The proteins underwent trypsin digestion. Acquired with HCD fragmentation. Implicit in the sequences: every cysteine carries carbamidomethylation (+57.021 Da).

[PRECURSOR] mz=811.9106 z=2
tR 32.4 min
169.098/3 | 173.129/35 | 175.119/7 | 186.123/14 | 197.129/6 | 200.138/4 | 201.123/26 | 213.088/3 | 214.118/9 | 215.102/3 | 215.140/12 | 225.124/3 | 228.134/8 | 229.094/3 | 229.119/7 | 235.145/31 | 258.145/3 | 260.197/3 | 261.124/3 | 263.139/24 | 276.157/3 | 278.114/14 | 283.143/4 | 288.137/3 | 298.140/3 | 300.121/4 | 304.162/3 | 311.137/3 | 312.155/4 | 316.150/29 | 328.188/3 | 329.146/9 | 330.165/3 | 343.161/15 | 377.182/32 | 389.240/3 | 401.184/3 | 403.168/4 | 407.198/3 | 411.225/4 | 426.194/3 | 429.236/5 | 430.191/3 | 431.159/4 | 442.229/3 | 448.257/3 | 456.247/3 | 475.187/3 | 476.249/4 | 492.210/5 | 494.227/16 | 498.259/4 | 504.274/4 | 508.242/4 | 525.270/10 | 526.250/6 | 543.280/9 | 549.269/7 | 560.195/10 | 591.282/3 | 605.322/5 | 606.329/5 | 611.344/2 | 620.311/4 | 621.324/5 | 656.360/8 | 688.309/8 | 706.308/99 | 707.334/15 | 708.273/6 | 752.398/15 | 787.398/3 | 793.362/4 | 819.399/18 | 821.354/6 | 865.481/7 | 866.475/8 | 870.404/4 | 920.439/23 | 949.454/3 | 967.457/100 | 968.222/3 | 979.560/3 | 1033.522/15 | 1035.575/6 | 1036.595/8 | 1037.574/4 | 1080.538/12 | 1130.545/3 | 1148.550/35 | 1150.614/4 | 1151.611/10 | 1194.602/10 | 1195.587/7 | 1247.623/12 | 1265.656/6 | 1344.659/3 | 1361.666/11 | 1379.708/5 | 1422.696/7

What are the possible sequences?
TVDLNIPYSACELK
Confidence in the match: confident
Competing matches: none in contention

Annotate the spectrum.
260.20 y2; 389.24 y3; 549.27 y4; 620.31 y5; 707.33 y6; 870.40 y7; 967.46 y8; 1080.54 y9; 1422.70 y12; 201.12 b2; 316.15 b3; 429.24 b4; 543.28 b5; 656.36 b6; 949.45 y8-H2O; 298.14 b3-H2O; 411.23 b4-H2O; 525.27 b5-H2O; 526.25 b5-NH3; 173.13 a2; 328.19 internal VDL; 343.16 internal DLN; 403.17 internal CEL; 442.23 internal VDLN; 456.25 internal DLNI
Probable second peptide in the scan: EINNNGLIFTTVER, 2+, precursor 810.43. Ions: 175.12 y1; 304.16 y2; 504.27 y4; 605.32 y5; 752.40 y6; 865.48 y7